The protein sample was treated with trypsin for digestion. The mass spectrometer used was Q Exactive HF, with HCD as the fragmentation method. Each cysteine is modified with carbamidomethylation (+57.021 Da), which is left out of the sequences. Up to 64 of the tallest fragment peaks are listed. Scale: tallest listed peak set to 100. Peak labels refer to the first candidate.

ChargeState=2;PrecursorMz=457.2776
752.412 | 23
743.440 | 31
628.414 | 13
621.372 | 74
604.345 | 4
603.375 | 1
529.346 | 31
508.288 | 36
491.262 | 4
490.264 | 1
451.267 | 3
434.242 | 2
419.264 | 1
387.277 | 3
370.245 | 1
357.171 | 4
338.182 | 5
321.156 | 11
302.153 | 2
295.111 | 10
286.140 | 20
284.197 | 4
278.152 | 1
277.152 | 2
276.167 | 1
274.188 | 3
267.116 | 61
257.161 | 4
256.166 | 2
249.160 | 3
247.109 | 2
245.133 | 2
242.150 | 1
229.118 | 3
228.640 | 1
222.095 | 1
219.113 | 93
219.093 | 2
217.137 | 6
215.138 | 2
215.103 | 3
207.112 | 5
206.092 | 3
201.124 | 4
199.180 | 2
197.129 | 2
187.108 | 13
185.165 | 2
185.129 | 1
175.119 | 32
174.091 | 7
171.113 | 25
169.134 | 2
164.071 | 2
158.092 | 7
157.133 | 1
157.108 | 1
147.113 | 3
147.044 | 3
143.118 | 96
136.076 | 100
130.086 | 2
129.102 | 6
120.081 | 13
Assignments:
175.12: y1+ +R
274.19: y2+ +V
529.35: y5+ +AAI
628.41: y6+ +V
743.44: y7+ +D
171.11: b2+ +GI
286.14: b3+ +D
157.11: y1-H2O+
158.09: y1-NH3+
257.16: y2-NH3+
370.25: y3-NH3+
143.12: a2+
242.15: VAA internal
256.17: AAI internal
284.20: AIV internal
Proposed peptides:
1) GIDVAAIVR, very high
Molecular formula: C40H72N12O12 | Error: +1.5 ppm | Bonds covered: 5 of 8 | Precursor neutral mass: 912.541 Da | Order not shown by the fragments: G1-I2, A5-I7
Likely interfering peptide: YMLGLYR, charge 2, m/z 458.24; its peaks: b2+ 295.11, y2+ 338.18, y3+ 451.27, y4+ 508.29, y5+ 621.37, y6+ 752.41